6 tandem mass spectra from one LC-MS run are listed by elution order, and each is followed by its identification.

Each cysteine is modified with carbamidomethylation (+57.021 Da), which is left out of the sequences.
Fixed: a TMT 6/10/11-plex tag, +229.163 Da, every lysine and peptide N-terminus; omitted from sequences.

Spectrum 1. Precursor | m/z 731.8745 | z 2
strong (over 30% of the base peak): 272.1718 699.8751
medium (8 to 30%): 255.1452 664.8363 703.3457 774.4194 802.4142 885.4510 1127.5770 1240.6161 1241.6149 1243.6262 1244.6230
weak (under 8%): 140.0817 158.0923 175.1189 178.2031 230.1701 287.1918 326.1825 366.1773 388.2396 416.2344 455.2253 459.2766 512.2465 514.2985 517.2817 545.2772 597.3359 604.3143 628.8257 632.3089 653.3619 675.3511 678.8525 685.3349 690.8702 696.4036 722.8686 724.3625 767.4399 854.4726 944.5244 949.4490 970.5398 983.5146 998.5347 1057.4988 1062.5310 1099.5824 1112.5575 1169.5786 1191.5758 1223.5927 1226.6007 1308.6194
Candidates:
1. GEESAVM(ox)LEPR (0.99)
Explained intensity: 75% | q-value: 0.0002 | Protein: Carboxypeptidase Q (Cpq, Q9WVJ3) | Location: 114-124 | Protein's organism: Mus musculus | Order taken from the database: none
Fragment assignments: {"158.0923": "y1-NH3", "175.1189": "y1", "230.1701": "cleaved tag", "255.1452": "y2-NH3", "272.1718": "y2", "287.1918": "b1", "388.2396": "a2", "416.2344": "b2", "514.2985": "y4", "517.2817": "a3", "545.2772": "b3", "597.3359": "y5-CH4SO", "604.3143": "a4", "632.3089": "b4", "675.3511": "a5", "685.3349": "b5-H2O", "696.4036": "y6-CH4SO", "699.8751": "precursor-CH4SO++", "703.3457": "b5", "722.8686": "precursor-H2O++", "767.4399": "y7-CH4SO", "774.4194": "a6", "802.4142": "b6", "854.4726": "y8-CH4SO", "885.4510": "b7-CH4SO", "949.4490": "b7", "983.5146": "y9-CH4SO", "998.5347": "b8-CH4SO", "1062.5310": "b8", "1112.5575": "y10-CH4SO", "1127.5770": "b9-CH4SO", "1191.5758": "b9"}

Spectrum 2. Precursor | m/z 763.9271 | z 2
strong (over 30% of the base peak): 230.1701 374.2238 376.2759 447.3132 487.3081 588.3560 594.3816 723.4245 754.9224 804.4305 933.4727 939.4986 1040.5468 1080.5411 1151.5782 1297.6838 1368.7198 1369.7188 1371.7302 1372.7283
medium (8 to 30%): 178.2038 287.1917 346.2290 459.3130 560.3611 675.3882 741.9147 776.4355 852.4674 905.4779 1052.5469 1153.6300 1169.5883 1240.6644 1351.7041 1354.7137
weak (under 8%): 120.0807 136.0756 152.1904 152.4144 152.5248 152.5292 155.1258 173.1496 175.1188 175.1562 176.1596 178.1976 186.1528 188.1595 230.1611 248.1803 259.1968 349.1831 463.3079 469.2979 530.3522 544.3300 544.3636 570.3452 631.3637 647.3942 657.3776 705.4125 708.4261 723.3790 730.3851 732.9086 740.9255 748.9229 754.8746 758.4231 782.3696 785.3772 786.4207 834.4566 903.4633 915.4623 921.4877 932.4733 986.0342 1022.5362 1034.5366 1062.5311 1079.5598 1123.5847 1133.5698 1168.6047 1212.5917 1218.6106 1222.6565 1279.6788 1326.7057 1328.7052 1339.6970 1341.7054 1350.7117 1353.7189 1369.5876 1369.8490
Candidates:
1. GSLTSEEFAK (0.99)
Explained intensity: 63% | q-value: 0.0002 | Protein: Vacuolar protein-sorting-associated protein 36 (Vps36, Q91XD6) | Location: 335-344 | Protein's organism: Mus musculus | Order taken from the database: none
Fragment assignments: {"120.0807": "immonium F", "230.1701": "cleaved tag", "259.1968": "a1", "287.1917": "b1", "346.2290": "a2", "374.2238": "b2", "376.2759": "y1", "447.3132": "y2", "459.3130": "a3", "469.2979": "b3-H2O", "487.3081": "b3", "560.3611": "a4", "570.3452": "b4-H2O", "588.3560": "b4", "594.3816": "y3", "647.3942": "a5", "657.3776": "b5-H2O", "675.3882": "b5", "705.4125": "y4-H2O", "723.4245": "y4", "754.9224": "precursor-H2O++", "776.4355": "a6", "786.4207": "b6-H2O", "804.4305": "b6", "834.4566": "y5-H2O", "852.4674": "y5", "905.4779": "a7", "915.4623": "b7-H2O", "921.4877": "y6-H2O", "933.4727": "b7", "939.4986": "y6", "1022.5362": "y7-H2O", "1040.5468": "y7", "1052.5469": "a8", "1062.5311": "b8-H2O", "1080.5411": "b8", "1123.5847": "a9", "1133.5698": "b9-H2O", "1151.5782": "b9", "1153.6300": "y8", "1222.6565": "y9-H2O", "1240.6644": "y9"}

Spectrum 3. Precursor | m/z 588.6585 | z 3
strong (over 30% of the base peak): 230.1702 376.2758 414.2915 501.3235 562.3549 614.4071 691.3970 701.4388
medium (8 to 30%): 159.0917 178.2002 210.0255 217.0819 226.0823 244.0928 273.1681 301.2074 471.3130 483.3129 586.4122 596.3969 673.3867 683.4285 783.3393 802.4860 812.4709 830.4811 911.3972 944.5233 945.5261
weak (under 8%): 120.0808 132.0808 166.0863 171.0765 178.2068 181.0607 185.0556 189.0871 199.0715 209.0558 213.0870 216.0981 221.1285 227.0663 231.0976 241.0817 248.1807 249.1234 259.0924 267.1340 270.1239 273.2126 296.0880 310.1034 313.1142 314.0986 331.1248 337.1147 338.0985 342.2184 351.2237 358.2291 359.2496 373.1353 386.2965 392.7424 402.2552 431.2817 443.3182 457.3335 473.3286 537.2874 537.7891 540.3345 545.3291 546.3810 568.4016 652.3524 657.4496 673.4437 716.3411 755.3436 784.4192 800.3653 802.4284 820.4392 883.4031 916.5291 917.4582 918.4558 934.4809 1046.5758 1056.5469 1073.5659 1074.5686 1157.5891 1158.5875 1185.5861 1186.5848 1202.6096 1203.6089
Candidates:
1. AISISENEEWK (0.99)
Explained intensity: 80% | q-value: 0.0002 | Protein: Cytochrome P450 3A13 (Cyp3a13, Q64464) | Location: 117-127 | Protein's organism: Mus musculus | Order taken from the database: none
Fragment assignments: {"159.0917": "immonium W", "189.0871": "internal SE-CO", "199.0715": "internal SE-H2O", "216.0981": "internal EN-CO", "217.0819": "internal SE", "226.0823": "internal EN-H2O", "230.1702": "cleaved tag", "231.0976": "internal EE-CO", "241.0817": "internal EE-H2O", "244.0928": "internal EN", "259.0924": "internal EE", "273.1681": "y2-NH3++", "273.2126": "a1", "301.2074": "b1", "313.1142": "internal SEN-H2O", "331.1248": "internal SEN", "359.2496": "y1-NH3", "373.1353": "internal ENE", "376.2758": "y1", "386.2965": "a2", "414.2915": "b2", "473.3286": "a3", "483.3129": "b3-H2O", "501.3235": "b3", "545.3291": "y2-NH3", "562.3549": "y2", "586.4122": "a4", "596.3969": "b4-H2O", "614.4071": "b4", "673.3867": "y3-H2O", "673.4437": "a5", "683.4285": "b5-H2O", "691.3970": "y3", "701.4388": "b5", "802.4284": "y4-H2O", "802.4860": "a6", "812.4709": "b6-H2O", "820.4392": "y4", "830.4811": "b6", "916.5291": "a7", "917.4582": "y5-NH3", "918.4558": "y5-NH3 M+1", "934.4809": "y5", "944.5233": "b7", "945.5261": "b7 M+1", "1056.5469": "b8-NH3", "1073.5659": "b8", "1074.5686": "b8 M+1", "1185.5861": "b9-NH3", "1202.6096": "b9"}

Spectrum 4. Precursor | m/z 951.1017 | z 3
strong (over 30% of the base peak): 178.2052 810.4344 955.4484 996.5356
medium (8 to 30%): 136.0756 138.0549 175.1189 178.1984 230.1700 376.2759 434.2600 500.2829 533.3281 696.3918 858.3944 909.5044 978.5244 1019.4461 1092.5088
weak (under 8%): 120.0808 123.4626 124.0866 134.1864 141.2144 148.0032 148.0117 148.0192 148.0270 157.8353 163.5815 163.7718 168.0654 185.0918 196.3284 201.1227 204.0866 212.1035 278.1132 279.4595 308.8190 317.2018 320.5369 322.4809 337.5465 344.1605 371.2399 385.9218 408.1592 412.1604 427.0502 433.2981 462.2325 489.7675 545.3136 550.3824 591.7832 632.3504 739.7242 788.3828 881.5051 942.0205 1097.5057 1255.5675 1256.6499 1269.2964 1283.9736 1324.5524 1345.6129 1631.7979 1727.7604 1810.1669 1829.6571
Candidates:
1. GFVYNVSPYM(ox)EYHPGGEDELM(ox)R (0.90)
Explained intensity: 58% | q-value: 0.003 | Protein: Cytochrome b5 reductase 4 (Cyb5r4, Q3TDX8) | Location: 77-98 | Protein's organism: Mus musculus | Order taken from the database: G1-F2, P8-Y9, M10-H13, P14-M21
Fragment assignments: {"120.0808": "immonium F", "136.0756": "immonium Y", "175.1189": "y1", "212.1035": "internal PGG", "230.1700": "cleaved tag", "371.2399": "y3-CH4SO", "408.1592": "internal PYM(ox)", "434.2600": "b2", "500.2829": "y4-CH4SO", "533.3281": "b3", "696.3918": "b4", "810.4344": "b5", "858.3944": "y8-CH4SO", "881.5051": "a6", "909.5044": "b6", "955.4484": "y9-CH4SO", "978.5244": "b7-H2O", "996.5356": "b7", "1019.4461": "y9", "1092.5088": "y10-CH4SO", "1255.5675": "y11-CH4SO", "1256.6499": "b9", "1631.7979": "b12-CH4SO"}

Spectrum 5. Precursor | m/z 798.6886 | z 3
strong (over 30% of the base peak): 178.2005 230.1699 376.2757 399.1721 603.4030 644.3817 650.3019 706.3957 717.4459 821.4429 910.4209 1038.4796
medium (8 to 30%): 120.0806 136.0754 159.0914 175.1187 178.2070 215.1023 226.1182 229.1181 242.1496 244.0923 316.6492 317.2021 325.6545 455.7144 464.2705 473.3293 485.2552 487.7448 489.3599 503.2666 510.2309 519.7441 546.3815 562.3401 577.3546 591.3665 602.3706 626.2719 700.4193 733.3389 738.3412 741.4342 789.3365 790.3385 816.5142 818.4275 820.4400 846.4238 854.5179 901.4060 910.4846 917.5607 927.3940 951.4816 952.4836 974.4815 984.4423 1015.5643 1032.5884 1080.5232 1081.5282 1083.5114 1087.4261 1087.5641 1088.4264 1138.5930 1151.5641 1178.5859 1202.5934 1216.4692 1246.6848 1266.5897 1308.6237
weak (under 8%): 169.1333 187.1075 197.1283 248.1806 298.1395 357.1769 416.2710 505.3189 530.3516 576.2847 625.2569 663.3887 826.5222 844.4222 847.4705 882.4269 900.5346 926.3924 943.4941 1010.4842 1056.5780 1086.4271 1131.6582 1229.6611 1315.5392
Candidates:
1. SFLENMEVECHYQCYR (0.90)
Explained intensity: 21% | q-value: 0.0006 | Protein: Cytochrome c oxidase assembly factor 7 (Coa7, Q921H9) | Location: 15-30 | Protein's organism: Mus musculus | Order taken from the database: V8-E9, Q13-Y15
Fragment assignments: {"120.0806": "immonium F", "136.0754": "immonium Y", "175.1187": "y1", "230.1699": "cleaved tag", "317.2021": "b1", "464.2705": "b2", "577.3546": "b3", "626.2719": "y4", "706.3957": "b4", "789.3365": "y5", "820.4400": "b5", "821.4429": "b5 M+1", "926.3924": "y6", "927.3940": "y6 M+1", "951.4816": "b6", "952.4836": "b6 M+1", "1080.5232": "b7", "1081.5282": "b7 M+1", "1086.4271": "y7", "1087.4261": "y7 M+1", "1088.4264": "y7 M+2", "1308.6237": "b9"}

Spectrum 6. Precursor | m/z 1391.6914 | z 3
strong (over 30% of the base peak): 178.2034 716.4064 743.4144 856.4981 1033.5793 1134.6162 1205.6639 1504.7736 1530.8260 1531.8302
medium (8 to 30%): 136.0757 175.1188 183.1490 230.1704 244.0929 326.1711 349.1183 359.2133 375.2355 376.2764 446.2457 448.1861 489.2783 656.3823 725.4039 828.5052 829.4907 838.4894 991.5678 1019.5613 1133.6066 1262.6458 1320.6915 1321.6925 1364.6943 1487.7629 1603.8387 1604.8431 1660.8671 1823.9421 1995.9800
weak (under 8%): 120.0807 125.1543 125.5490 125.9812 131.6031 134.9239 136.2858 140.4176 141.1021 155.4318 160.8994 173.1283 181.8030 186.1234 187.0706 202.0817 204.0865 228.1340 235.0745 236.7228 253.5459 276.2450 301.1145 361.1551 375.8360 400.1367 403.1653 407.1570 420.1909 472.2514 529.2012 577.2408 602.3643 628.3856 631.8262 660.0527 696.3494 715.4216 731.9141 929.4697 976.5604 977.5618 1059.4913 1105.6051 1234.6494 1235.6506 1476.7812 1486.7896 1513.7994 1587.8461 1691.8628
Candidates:
1. ESPLSLYNEELVSM(ox)NVQGDYEPIDATGFININSLR (0.99)
Explained intensity: 66% | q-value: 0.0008 | Protein: Argininosuccinate synthase (Ass1, P16460) | Location: 364-398 | Protein's organism: Mus musculus | Order taken from the database: P3-L4, E10-L11, S13-E21, P22-I23, A25-T26, S33-L34
Fragment assignments: {"120.0807": "immonium F", "136.0757": "immonium Y", "175.1188": "y1", "187.0706": "internal DA", "202.0817": "internal NS", "228.1340": "internal VQ", "230.1704": "cleaved tag", "235.0745": "internal SM(ox)", "244.0929": "internal NE", "301.1145": "internal QGD", "326.1711": "internal PID", "349.1183": "internal SM(ox)N", "359.2133": "b1", "361.1551": "internal M(ox)NV", "375.2355": "y3", "407.1570": "internal YNE", "446.2457": "b2", "448.1861": "internal VSM(ox)N", "472.2514": "y4-NH3", "489.2783": "y4", "602.3643": "y5", "628.3856": "a4", "656.3823": "b4", "715.4216": "a5", "716.4064": "y6", "725.4039": "b5-H2O", "743.4144": "b5", "828.5052": "a6", "829.4907": "y7", "838.4894": "b6-H2O", "856.4981": "b6", "976.5604": "y8", "977.5618": "y8 M+1", "991.5678": "a7", "1019.5613": "b7", "1033.5793": "y9", "1105.6051": "a8", "1133.6066": "b8", "1205.6639": "y11", "1234.6494": "a9", "1235.6506": "a9 M+1", "1262.6458": "b9", "1320.6915": "y12", "1321.6925": "y12 M+1", "1476.7812": "a11", "1504.7736": "b11", "1513.7994": "y14-NH3", "1530.8260": "y14", "1603.8387": "b12", "1604.8431": "b12 M+1"}

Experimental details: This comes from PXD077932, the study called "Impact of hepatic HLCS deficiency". Source species: Mus musculus. Sample conditions: run type: fraction series; material: liver; genotype: Hlcs floxed; time: 24 h fasted; tmt mix: eGFP-injected control and iCre-injected Hlcs liver knockout; fraction: 1. The protein sample was treated with trypsin for digestion. Spectra were acquired by HCD fragmentation; the instrument was Orbitrap Fusion Lumos.